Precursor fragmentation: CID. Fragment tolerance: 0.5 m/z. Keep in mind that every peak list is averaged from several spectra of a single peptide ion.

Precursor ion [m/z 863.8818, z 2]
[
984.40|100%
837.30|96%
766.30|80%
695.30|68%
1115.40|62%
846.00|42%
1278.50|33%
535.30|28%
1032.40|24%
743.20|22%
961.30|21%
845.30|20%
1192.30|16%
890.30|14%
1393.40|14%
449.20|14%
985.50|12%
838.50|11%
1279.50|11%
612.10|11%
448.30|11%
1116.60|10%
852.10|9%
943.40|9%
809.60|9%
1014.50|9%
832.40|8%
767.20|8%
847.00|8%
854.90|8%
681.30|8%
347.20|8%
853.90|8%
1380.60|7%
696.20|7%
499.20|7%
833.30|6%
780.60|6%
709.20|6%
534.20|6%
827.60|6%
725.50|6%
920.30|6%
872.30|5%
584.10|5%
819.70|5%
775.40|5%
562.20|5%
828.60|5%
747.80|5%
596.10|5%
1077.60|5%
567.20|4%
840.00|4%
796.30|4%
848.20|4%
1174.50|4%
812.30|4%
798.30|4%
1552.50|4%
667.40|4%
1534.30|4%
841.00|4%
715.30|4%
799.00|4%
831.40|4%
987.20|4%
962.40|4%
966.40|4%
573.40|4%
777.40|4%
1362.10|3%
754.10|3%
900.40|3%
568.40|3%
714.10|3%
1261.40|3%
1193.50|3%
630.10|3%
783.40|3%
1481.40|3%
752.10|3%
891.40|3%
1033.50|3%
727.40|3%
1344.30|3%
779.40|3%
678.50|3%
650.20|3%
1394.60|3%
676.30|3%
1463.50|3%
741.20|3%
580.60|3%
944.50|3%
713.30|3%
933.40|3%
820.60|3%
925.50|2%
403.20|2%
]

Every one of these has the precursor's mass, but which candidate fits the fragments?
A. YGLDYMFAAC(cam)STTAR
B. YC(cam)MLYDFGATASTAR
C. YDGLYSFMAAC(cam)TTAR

(A)
Matches (b and y ions) = 21 for A, 8 for B and 12 for C.

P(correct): 99%
Peak assignments:
984.40  y9
837.30  y8
766.30  y7
695.30  y6
1115.40  y10
1278.50  y11
535.30  y5
1032.40  b9
743.20  b6
961.30  b8
1192.30  b10
890.30  b7
1393.40  y12
449.20  b4
985.50  y9 13C
1279.50  b11
612.10  b5
448.30  y4
1116.60  y10 13C
943.40  b8-H2O
1014.50  b9-H2O
767.20  y7 13C
347.20  y3
1380.60  b12
696.20  y6 13C
872.30  b7-H2O
1174.50  b10-H2O
1552.50  b14
715.30  a6
962.40  b8 13C
966.40  y9-H2O
1193.50  b10 13C
891.40  b7 13C
1033.50  b9 13C
1394.60  y12 13C
1463.50  b13-H2O
944.50  b8-H2O 13C
933.40  a8